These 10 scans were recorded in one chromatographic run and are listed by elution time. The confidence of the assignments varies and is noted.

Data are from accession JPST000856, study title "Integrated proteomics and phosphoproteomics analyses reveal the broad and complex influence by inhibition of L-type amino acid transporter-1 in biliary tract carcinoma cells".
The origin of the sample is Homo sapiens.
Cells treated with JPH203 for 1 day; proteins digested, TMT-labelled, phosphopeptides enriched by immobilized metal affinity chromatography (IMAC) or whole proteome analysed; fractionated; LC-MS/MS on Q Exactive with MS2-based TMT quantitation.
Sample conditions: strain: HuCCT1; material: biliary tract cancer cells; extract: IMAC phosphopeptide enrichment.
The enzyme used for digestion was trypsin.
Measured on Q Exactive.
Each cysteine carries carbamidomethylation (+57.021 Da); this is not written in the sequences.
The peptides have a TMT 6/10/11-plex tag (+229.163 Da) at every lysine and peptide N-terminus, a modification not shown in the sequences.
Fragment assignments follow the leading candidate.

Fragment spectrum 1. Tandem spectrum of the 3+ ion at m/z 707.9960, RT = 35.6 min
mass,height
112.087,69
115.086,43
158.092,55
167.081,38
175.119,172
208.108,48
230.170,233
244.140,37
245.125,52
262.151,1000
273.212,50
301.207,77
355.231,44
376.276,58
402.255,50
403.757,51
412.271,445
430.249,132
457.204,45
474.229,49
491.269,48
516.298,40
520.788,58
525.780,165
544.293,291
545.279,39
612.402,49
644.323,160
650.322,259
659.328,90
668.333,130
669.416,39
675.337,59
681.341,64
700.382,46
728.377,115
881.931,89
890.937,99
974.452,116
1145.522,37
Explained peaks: 175.119: y1, 262.151: y2, 474.229: y4, 301.207: b1, 430.249: b2, 544.293: b3, 728.377: b5, 491.269: b7 2+, 158.092: y1-NH3, 244.140: y2-H2O, 245.125: y2-NH3, 457.204: y4-NH3, 525.780: b8-H2O 2+, 881.931: b15-H3PO4 2+, 273.212: a1, 402.255: a2, 516.298: a3, 700.382: a5, 675.337: p-H3PO4 3+, 112.087: immonium R-NH3, 230.170: tag ion
Peptide call: AENPSPRSPSSQT[Phospho]PN[Deamidated]SR
Probability correct: 85%
Runners-up: n/a
Modified residues: phosphorylation on T13 and deamidation on N15 | Protein match: Denticleless protein homolog (DTL, Q9NZJ0)

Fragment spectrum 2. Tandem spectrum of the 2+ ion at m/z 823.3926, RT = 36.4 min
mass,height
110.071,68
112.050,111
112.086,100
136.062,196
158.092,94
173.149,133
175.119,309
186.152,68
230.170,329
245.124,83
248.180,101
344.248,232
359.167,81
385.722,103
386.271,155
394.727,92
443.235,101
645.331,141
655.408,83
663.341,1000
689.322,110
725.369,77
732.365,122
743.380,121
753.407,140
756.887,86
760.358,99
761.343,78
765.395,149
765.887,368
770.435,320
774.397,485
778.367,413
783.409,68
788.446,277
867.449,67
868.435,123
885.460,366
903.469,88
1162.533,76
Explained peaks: 175.119: y1, 386.271: b1, 788.446: b5, 903.469: b6, 158.092: y1-NH3, 245.124: y2-NH3, 359.167: y3-NH3, 645.331: y6-H3PO4, 760.358: y7-H3PO4, 1162.533: y11-H3PO4, 655.408: b4-H2O, 770.435: b5-H2O, 885.460: b6-H2O, 443.235: b6-H2O 2+, 774.397: p-H3PO4 2+, 112.086: immonium R-NH3, 230.170: tag ion
Peptide call: RTVSDN[Deamidated]S[Phospho]LSNSR
Probability correct: 90%
Runners-up: n/a
Modified residues: deamidation on N6 and phosphorylation on S7 | Protein match: Formin-binding protein 1 (FNBP1, Q96RU3)

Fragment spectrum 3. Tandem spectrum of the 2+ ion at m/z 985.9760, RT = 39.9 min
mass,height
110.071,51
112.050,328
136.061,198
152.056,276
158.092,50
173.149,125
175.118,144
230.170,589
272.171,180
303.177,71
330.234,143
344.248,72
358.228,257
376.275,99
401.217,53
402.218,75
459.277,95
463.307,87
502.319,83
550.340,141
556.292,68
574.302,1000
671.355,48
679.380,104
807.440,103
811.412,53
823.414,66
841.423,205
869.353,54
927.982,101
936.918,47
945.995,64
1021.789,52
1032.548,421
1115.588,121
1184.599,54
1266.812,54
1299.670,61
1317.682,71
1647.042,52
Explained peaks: 376.275: y1, 463.307: y2, 550.340: y3, 679.380: y4, 807.440: y5, 1032.548: y7, 358.228: b1, 459.277: b2, 574.302: b3, 671.355: b4, 1115.588: y8-H3PO4, 1299.670: y10-H3PO4, 556.292: b3-H2O, 841.423: b6-H3PO4, 330.234: a1, 230.170: tag ion
Peptide call: QTDPST[Phospho]PQQESSK
Probability correct: 90%
Runners-up: QTDPS[Phospho]TPQQESSK (10%)
The doubt is over which residue is modified.
Modified residues: phosphorylation on T6 | Protein match: Cyclin-dependent kinase 13 (CDK13, Q14004)

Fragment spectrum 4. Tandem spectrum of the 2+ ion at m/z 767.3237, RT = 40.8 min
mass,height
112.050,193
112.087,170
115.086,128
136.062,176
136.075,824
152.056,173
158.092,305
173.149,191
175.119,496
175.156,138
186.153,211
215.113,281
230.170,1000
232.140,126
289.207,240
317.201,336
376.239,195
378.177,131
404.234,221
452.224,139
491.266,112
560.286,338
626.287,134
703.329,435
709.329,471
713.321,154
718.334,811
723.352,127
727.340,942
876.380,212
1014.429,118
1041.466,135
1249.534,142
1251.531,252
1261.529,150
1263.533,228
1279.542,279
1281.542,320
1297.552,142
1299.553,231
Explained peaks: 175.119: y1, 232.140: y2, 452.224: y4, 626.287: y6, 713.321: y7, 876.380: y8, 317.201: b1, 404.234: b2, 491.266: b3, 158.092: y1-NH3, 215.113: y2-NH3, 378.177: y3-NH3, 560.286: b4-H3PO4, 723.352: b5-H3PO4, 1041.466: b9-H3PO4, 289.207: a1, 376.239: a2, 718.334: p-H3PO4 2+, 112.087: immonium R-NH3, 136.075: immonium Y, 230.170: tag ion
Peptide call: SSSS[Phospho]YSSSGYGR
Probability correct: 98%
Runners-up: n/a
Modified residues: phosphorylation on S4 | Protein match: Plectin (PLEC, Q15149) | Cleavage: one end was not made by the enzyme

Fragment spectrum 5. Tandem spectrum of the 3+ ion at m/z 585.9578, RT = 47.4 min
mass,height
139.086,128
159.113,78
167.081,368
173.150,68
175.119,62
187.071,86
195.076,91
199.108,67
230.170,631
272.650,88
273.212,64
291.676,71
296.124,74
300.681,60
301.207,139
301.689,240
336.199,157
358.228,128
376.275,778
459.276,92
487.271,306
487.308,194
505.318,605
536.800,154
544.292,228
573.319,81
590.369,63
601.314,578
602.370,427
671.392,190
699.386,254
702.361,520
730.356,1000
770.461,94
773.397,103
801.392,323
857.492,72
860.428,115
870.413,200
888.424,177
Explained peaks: 376.275: y1, 505.318: y2, 602.370: y3, 301.689: y3 2+, 301.207: b1, 358.228: b2, 487.271: b3, 544.292: b4, 601.314: b5, 730.356: b6, 801.392: b7, 888.424: b8, 487.308: y2-H2O, 671.392: y4-H3PO4, 336.199: y4-H3PO4 2+, 770.461: y5-H3PO4, 857.492: y6-H3PO4, 870.413: b8-H2O, 273.212: a1, 459.276: a3, 573.319: a5, 702.361: a6, 773.397: a7, 860.428: a8, 187.071: internal GE, 230.170: tag ion
Peptide call: AGEGGEASVS[Phospho]PEK
Probability correct: 99%
Runners-up: n/a
Modified residues: phosphorylation on S10 | Protein match: Treacle protein (TCOF1, Q13428) | Cleavage: one end was not made by the enzyme

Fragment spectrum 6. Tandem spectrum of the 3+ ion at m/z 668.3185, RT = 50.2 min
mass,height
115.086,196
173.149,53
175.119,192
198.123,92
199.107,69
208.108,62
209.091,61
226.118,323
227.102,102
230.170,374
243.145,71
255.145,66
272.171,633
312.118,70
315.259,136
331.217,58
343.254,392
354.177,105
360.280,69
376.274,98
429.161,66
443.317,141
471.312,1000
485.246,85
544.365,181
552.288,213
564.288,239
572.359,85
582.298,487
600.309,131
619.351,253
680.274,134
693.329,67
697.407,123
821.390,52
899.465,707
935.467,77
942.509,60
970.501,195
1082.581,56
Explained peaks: 175.119: y1, 272.171: y2, 680.274: y6, 343.254: b1, 471.312: b2, 697.407: b4, 899.465: b6, 970.501: b7, 255.145: y2-NH3, 485.246: y5-H3PO4, 582.298: y6-H3PO4, 935.467: y9-H3PO4, 315.259: a1, 443.317: a2, 942.509: a7, 198.123: internal QP-CO, 199.107: internal PE-CO, 209.091: internal PE-H2O, 226.118: internal QP, 227.102: internal PE, 354.177: internal PQQ, 429.161: internal PESD, 230.170: tag ion
Peptide call: LQPESDAPQQPGSS[Phospho]PR
Probability correct: 90%
Runners-up: LQPESDAPQQPGS[Phospho]SPR (10%)
The doubt is over which residue is modified.
Modified residues: phosphorylation on S14 | Protein match: Nuclear receptor corepressor 2 (NCOR2, Q9Y618) | Cleavage: one end was not made by the enzyme

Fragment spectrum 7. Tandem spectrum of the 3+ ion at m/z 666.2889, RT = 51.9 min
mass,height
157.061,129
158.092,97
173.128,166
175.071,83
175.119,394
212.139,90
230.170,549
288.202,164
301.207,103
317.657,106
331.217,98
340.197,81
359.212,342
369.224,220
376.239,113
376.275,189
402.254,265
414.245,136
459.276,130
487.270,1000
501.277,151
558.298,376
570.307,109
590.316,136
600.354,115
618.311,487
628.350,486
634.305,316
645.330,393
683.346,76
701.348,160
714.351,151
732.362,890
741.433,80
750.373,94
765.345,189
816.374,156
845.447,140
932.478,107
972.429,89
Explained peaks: 175.119: y1, 288.202: y2, 359.212: b1, 487.270: b2, 634.305: b3, 765.345: b4, 158.092: y1-NH3, 414.245: y4-H3PO4, 501.277: y5-H3PO4, 558.298: y6-H3PO4, 645.330: y7-H3PO4, 732.362: y8-H3PO4, 845.447: y9-H3PO4, 932.478: y10-H3PO4, 570.307: b3-CH4SO, 701.348: b4-CH4SO, 331.217: a1, 459.276: a2, 157.061: internal SS-H2O, 175.071: internal SS, 230.170: tag ion
Peptide call: EQM[Oxidation]MNSSISSGSGS[Phospho]LR as its M+1 isotope
Probability correct: 80%
Runners-up: n/a

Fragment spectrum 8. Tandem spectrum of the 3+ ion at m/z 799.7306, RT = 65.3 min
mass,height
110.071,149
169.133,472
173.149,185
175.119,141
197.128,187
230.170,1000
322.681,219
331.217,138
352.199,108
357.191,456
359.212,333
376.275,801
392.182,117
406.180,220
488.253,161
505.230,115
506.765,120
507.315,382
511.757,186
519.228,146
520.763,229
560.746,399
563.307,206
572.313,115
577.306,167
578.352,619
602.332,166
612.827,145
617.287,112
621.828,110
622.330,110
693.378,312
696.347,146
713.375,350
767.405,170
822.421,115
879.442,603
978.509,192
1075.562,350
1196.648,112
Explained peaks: 376.275: y1, 507.315: y2, 578.352: y3, 693.378: y4, 822.421: y5, 879.442: y6, 978.509: y7, 1075.562: y8, 359.212: b1, 488.253: b2, 322.681: b3 2+, 406.180: b4 2+, 621.828: y10-NH3 2+, 713.375: b4-H3PO4, 357.191: b4-H3PO4 2+, 560.746: b7-NH3 2+, 617.287: b8-NH3 2+, 331.217: a1, 169.133: internal PV-CO, 197.128: internal PV, 230.170: tag ion, 622.330: y10-NH3 2+ M+1
Peptide call: EERS[Phospho]PQTLAPVGEDAMK as its M+1 isotope
Probability correct: 80%
Runners-up: EERSPQ[Deamidated]T[Phospho]LAPVGEDAMK (15%)
Protein match: Symplekin (SYMPK, Q92797)

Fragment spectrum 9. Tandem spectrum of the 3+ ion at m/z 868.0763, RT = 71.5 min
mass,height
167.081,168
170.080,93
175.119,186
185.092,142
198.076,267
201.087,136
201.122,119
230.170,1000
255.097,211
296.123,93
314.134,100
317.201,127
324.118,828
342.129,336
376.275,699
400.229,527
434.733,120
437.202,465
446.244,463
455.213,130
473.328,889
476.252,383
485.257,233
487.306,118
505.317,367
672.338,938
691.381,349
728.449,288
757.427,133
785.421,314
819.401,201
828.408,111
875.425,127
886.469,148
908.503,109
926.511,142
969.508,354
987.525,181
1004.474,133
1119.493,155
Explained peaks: 376.275: y1, 505.317: y2, 691.381: y4, 317.201: b1, 446.244: b2, 672.338: b4, 785.421: b5, 886.469: b6, 987.525: b7, 487.306: y2-H2O, 875.425: y6-H3PO4, 1004.474: y7-H3PO4, 1119.493: y8-H3PO4, 969.508: b7-H2O, 757.427: a5, 230.170: tag ion
Peptide call: SEPELTTVAEVDES[Phospho]N[Deamidated]GEEK
Probability correct: 90%
Runners-up: n/a
Modified residues: phosphorylation on S14 and deamidation on N15 | Protein match: Pleckstrin homology domain-containing family A member 5 (PLEKHA5, Q9HAU0)

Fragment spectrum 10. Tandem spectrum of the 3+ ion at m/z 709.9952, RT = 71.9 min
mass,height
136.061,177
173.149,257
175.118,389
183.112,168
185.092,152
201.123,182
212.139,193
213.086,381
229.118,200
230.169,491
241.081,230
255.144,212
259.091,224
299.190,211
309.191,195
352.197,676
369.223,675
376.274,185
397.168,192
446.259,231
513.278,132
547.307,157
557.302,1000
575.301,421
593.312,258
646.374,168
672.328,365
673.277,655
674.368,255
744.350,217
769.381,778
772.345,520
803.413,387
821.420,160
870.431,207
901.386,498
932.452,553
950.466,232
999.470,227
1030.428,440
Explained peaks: 175.118: y1, 369.223: y3, 557.302: y5, 397.168: b1, 673.277: b3, 772.345: b4, 901.386: b5, 1030.428: b6, 255.144: y2-NH3, 352.197: y3-NH3, 446.259: b2-H3PO4, 575.301: b3-H3PO4, 674.368: b4-H3PO4, 803.413: b5-H3PO4, 932.452: b6-H3PO4, 744.350: a4, 201.123: internal EV-CO, 229.118: internal EV, 241.081: internal EE-H2O, 259.091: internal EE, 230.169: tag ion
Peptide call: S[Phospho]FEVEEVETPNSTPPR as its M+1 isotope
Probability correct: 85%
Runners-up: n/a
Modified residues: phosphorylation on S1 | Protein match: Septin-9 (SEPTIN9, Q9UHD8)